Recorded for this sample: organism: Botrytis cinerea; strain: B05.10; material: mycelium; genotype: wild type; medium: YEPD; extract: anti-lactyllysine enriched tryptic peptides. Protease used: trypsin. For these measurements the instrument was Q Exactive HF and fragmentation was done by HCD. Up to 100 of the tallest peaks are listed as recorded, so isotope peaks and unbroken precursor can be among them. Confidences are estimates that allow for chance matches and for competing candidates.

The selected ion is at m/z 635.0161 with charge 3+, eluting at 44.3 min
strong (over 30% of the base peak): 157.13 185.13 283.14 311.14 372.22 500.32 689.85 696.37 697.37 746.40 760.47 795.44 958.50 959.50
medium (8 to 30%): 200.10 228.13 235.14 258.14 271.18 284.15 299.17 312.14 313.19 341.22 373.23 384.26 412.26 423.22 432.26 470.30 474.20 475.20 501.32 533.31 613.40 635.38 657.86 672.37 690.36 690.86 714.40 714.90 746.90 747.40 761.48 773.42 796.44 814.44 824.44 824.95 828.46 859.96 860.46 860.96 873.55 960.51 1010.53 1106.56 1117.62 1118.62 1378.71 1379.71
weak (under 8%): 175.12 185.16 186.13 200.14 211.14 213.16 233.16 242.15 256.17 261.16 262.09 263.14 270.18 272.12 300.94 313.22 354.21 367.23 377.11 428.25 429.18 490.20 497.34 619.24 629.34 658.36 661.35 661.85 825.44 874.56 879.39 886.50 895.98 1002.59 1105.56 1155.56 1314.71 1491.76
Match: IAAGVLGGM(ox)DEIFIKPGAK (99%)
PTMs: oxidation on M9
Chemical formula: C86H143N21O25S
Calculated monoisotopic mass: 1902.0285 Da
Error: -1.0 ppm
Intensity explained: 48%
Backbone bonds with an ion: 13 of 18
Observed mass: 1902.026 Da
Order taken from the database: I1-A2, G8-M9, P16-K19
What each peak is:
372.22 → y4
185.13 → b2
157.13 → a2
746.40 → y14++
500.32 → y5
760.47 → y7
689.85 → y13++
299.17 → internal-AAGV
690.36 → y13++ isotope
746.90 → y14++ isotope
228.13 → internal-AGV
859.96 → y17++
412.26 → b5
384.26 → a5
860.46 → y17++ isotope
747.40 → y14++ 2nd isotope
690.86 → y13++ 2nd isotope
714.40 → y14-CH4SO++
761.48 → y7 isotope
258.14 → y3-NH3
873.55 → y8
313.19 → b4
373.23 → y4 isotope
1378.71 → y13
824.95 → y16++ isotope
341.22 → internal-AGVL
613.40 → y6
501.32 → y5 isotope
657.86 → y13-CH4SO++
1379.71 → y13 isotope
824.44 → y16++
1117.62 → y10
200.10 → internal-AAG
714.90 → y14-CH4SO++ isotope
860.96 → y17++ 2nd isotope
1118.62 → y10 isotope
256.17 → b3
658.36 → y13-CH4SO++ isotope
1002.59 → y9
661.85 → y12++ isotope
186.13 → b2 isotope
661.35 → y12++
629.34 → p-NH3+++
354.21 → y4-H2O
874.56 → y8 isotope
1314.71 → y13-CH4SO
270.18 → internal-GVL
262.09 → internal-GGM(ox)
377.11 → internal-GGM(ox)D
242.15 → y5-NH3++
200.14 → y2-H2O